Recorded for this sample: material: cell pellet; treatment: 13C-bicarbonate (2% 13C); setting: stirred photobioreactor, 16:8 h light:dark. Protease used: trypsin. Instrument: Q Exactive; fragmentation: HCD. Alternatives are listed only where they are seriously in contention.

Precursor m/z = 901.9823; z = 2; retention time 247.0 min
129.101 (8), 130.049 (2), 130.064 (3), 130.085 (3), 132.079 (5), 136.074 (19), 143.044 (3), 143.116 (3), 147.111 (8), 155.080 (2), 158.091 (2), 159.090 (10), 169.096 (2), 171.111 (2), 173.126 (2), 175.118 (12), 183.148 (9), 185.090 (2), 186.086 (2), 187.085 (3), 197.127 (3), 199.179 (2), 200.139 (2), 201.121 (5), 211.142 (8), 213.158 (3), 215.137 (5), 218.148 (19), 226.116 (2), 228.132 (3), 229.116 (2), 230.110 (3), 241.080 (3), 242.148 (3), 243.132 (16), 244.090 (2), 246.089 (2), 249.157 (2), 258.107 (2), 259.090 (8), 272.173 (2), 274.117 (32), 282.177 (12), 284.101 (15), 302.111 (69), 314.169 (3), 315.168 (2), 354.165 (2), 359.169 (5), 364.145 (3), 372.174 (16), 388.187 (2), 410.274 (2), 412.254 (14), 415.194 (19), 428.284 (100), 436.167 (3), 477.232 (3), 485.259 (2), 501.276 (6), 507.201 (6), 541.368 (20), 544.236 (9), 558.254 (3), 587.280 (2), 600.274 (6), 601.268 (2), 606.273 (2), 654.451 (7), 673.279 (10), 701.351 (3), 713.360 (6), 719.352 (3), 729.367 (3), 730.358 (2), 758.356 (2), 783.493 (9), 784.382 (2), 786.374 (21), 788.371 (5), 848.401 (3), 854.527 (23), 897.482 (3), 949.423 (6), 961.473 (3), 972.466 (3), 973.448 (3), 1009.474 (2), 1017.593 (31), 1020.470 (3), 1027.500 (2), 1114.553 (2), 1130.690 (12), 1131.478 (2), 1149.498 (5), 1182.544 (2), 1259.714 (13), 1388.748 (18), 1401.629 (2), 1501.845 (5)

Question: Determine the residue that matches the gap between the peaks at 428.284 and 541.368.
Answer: Peak-to-peak difference 113.084; matches leucine or isoleucine (L/I), residue mass 113.084.

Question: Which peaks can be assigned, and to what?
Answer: 147.111: y1 +K; 218.148: y2 +A; 428.284: y4 +PL; 541.368: y5 +L; 654.451: y6 +I; 783.493: y7 +E; 854.527: y8 +A; 1017.593: y9 +Y; 1259.714: y11 +EL; 1388.748: y12 +E; 1501.845: y13 +I; 302.111: b2 +DW; 415.194: b3 +I; 544.236: b4 +E; 673.279: b5 +E; 949.423: b7 +LY; 1020.470: b8 +A; 1149.498: b9 +E; 129.101: y1-H2O; 130.085: y1-NH3; 200.139: y2-H2O; 201.121: y2-NH3; 410.274: y4-H2O; 284.101: b2-H2O; 1131.478: b9-H2O; 274.117: a2; 183.148: int LP-CO; 211.142: int LP; 215.137: int IE-CO; 241.080: int EE-H2O; 243.132: int IE; 259.090: int EE; 282.177: int PLA; 314.169: int AEI; 354.165: int IEE-H2O; 364.145: int YAE; 372.174: int IEE; 477.232: int ELYA; 485.259: int IEEL; 558.254: int WIEE; 136.074: imm. Y; 159.090: imm. W

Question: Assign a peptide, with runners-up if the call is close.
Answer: DWIEELYAEILPLAK (prob. 99%)

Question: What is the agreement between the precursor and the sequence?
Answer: Calculated m/z 901.9824 implies an error of -0.1 ppm.

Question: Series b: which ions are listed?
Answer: b2, b3, b4, b5, b7, b8 and b9.

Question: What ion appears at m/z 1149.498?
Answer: The ion b9 gives the peak at m/z 1149.498; it corresponds to the first 9 residues (DWIEELYAE), charge 1+.